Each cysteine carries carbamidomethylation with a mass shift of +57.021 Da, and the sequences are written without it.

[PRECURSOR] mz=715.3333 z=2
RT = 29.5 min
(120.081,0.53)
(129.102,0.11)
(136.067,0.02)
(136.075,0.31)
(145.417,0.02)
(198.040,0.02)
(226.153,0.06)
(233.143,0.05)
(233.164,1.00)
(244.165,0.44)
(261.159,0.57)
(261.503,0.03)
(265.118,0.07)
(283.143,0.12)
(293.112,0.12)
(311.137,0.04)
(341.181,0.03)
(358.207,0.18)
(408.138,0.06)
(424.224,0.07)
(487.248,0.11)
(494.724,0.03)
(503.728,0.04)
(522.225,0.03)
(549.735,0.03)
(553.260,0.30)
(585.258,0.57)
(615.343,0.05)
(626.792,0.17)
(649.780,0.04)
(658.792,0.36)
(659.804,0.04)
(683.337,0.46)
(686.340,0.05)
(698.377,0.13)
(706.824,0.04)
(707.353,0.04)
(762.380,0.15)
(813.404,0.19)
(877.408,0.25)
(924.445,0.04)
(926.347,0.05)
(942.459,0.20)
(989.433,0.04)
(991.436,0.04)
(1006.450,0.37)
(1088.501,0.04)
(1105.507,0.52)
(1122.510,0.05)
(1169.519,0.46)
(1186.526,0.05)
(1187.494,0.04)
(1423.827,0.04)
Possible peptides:
1. LFYEDM[Oxidation]KENPK (prob. 0.99)
PTMs: oxidation on M6
Formula: C64H96N14O21S
Matched intensity: 91%
Observed mass: 1428.652 Da
Order not fixed by the main ion series: P10-K11
Peak assignments: 244.165: y2 | 358.207: y3 | 487.248: y4 | 615.343: y5 | 762.380: y6 | 877.408: y7 | 1006.450: y8 | 503.728: y8++ | 1169.519: y9 | 585.258: y9++ | 658.792: y10++ | 261.159: b2 | 424.224: b3 | 553.260: b4 | 129.102: y1-H2O | 226.153: y2-H2O | 341.181: y3-NH3 | 698.377: y6-CH4SO | 813.404: y7-CH4SO | 989.433: y8-NH3 | 494.724: y8-H2O++ | 1105.507: y9-CH4SO | 626.792: y10-CH4SO++ | 649.780: y10-H2O++ | 1122.510: b9-CH4SO | 233.164: a2 | 683.337: precursor-CH4SO++ | 706.824: precursor-NH3++ | 265.118: internal-YE-CO | 283.143: internal-FY-CO | 293.112: internal-YE | 311.137: internal-FY | 408.138: internal-YED | 120.081: F immonium | 136.075: Y immonium

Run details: The sample under study is from Homo sapiens. The fragments were produced by HCD.